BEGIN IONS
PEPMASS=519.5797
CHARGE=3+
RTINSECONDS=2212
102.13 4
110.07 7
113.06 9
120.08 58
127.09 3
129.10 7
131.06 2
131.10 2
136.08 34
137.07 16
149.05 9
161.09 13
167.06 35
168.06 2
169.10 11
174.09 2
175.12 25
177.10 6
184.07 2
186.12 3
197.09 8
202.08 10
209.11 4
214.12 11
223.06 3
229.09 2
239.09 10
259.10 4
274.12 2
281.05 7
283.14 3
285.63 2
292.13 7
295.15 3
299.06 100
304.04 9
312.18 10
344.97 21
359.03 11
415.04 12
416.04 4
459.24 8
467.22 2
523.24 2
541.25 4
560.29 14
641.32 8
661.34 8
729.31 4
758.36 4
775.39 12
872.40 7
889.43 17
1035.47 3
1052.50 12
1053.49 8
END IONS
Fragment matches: 175.12 [y1 +R] | 312.18 [y2 +H] | 459.24 [y3 +F] | 560.29 [y4 +T] | 661.34 [y5 +T] | 775.39 [y6 +N] | 889.43 [y7 +N] | 1052.50 [y8 +Y] | 214.12 [b2 +VN] | 295.15 [y2-17] | 758.36 [y6-17] | 872.40 [y7-17] | 1035.47 [y8-17] | 197.09 [b2-17] | 283.14 [b3-18] | 186.12 [a2] | 174.09 [int. NS-28] | 184.07 [int. NS-18] | 202.08 [int. NS] | 229.09 [int. NN] | 259.10 [int. NSG] | 274.12 [int. SGF-18] | 292.13 [int. SGF] | 110.07 [imm. H] | 120.08 [imm. F] | 136.08 [imm. Y]
Proposed sequence: VNSGFYNNTTFHR
Estimated confidence: almost certain
Mods: none
Error: +0.3 ppm
Share of listed intensity explained: 46%
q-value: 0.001
Source protein: Peptidyl-prolyl cis-trans isomerase A (ppiA, P0AFL5)
Residues: 60-72
Taxon: Escherichia coli
Neutral mass: 1555.717 Da
Peptide ends: one end was not made by the enzyme
Residues the ladder does not order: V1-N2, S3-F5

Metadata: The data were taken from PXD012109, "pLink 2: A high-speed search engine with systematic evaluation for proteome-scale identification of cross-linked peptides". Organism(s): Escherichia coli. The protease here was trypsin. Note that the data were acquired on Q Exactive with HCD fragmentation.